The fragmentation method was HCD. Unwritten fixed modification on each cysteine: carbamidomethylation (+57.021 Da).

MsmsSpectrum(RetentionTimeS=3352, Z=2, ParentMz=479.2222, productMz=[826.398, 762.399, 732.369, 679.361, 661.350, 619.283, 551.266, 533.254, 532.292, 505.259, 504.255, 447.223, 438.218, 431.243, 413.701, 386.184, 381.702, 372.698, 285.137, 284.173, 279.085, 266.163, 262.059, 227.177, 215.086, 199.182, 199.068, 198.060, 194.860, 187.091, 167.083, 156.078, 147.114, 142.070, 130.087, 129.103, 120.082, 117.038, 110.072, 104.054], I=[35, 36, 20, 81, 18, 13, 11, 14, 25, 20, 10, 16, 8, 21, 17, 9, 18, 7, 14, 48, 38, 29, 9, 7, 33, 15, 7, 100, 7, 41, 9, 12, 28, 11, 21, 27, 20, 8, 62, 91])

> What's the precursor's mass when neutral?
956.430 Da, where the mass equals 2 times (m/z − 1.00728).

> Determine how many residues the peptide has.
It has 7 residues.

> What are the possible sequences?
MM(ox)FTFHK
ID confidence: confident
Alternatives: -

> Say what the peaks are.
104.054 imm M | 110.072 imm H | 120.082 imm F | 129.103 y(1)-H2O | 130.087 y(1)-NH3 | 147.114 y(1) | 215.086 b(2)-CH4SO | 266.163 y(2)-H2O | 279.085 b(2) | 284.173 y(2) | 285.137 internal FH | 381.702 y(6)-CH4SO++ | 386.184 internal TFH | 413.701 y(6)++ | 431.243 y(3) | 447.223 precursor-CH4SO++ | 532.292 y(4) | 533.254 internal FTFH | 661.350 y(5)-H2O | 679.361 y(5) | 762.399 y(6)-CH4SO | 826.398 y(6)

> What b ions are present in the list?
b2.

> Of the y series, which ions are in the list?
y1, y2, y3, y4, y5 and y6.

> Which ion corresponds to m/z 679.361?
The ion y(5) gives the peak at m/z 679.361; it corresponds to the last 5 residues (FTFHK), charge 1+.

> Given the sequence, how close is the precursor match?
Compared with the calculated m/z (479.2197), the error amounts to +5.2 ppm.